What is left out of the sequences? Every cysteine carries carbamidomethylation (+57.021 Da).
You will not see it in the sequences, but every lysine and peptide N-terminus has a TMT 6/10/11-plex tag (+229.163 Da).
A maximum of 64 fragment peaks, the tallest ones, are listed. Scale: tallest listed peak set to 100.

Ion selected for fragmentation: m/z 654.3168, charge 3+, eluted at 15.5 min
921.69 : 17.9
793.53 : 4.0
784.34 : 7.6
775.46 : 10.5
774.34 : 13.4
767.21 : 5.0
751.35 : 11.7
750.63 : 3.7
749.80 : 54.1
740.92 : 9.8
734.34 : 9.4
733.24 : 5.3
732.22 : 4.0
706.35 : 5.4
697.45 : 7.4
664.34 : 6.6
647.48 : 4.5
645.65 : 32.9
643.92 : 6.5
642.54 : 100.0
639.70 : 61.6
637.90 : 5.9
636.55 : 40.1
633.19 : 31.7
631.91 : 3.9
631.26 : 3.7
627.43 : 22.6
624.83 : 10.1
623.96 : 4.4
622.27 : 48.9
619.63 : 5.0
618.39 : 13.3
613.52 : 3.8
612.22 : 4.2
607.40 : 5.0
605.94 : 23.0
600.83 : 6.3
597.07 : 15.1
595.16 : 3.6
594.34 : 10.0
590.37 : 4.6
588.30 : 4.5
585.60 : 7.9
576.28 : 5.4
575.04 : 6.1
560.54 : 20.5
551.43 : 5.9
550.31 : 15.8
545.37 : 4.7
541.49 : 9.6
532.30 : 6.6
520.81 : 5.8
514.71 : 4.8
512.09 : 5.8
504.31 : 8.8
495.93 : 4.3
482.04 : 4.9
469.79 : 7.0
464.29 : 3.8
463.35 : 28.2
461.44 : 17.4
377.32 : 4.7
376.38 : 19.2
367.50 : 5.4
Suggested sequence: VSETQM(ox)CESNSSK
Estimated probability: 0.99
Not ruled out: none found
Modified residues: oxidation on M6
Molecular formula: C72[13C]8H135N19[15N]2O31S2
Cleavages seen: 8 of 12
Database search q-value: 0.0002
Protein: G patch domain-containing protein 8 (GPATCH8, Q9UKJ3)
Measured neutral mass: 1959.929 Da
Stretches of unproven order: V1-E3, T4-Q5, S12-K13
Matched peaks: 376.38 (y1 or y5++), 461.44 (b6++), 463.35 (y2), 464.29 (y2 isotope), 520.81 (y7++), 541.49 (b7++), 545.37 (b3), 550.31 (y3), 551.43 (y3 isotope), 594.34 (y8++), 605.94 (b8++), 618.39 (a4), 664.34 (y4), 734.34 (y5-NH3), 740.92 (b11-H2O++), 749.80 (b11++), 751.35 (y5), 774.34 (b5)

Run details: The sample originates from Homo sapiens. Sample details: run type: fraction series; material: hiPSC-derived pancreatic endocrine cells and adult pancreatic islets (mixed in TMT pool); extract: basic pH reversed-phase peptide fraction. Digestion of the proteins employed trypsin. Measured on Orbitrap Fusion (CID). Fragment tolerance: 0.5 m/z.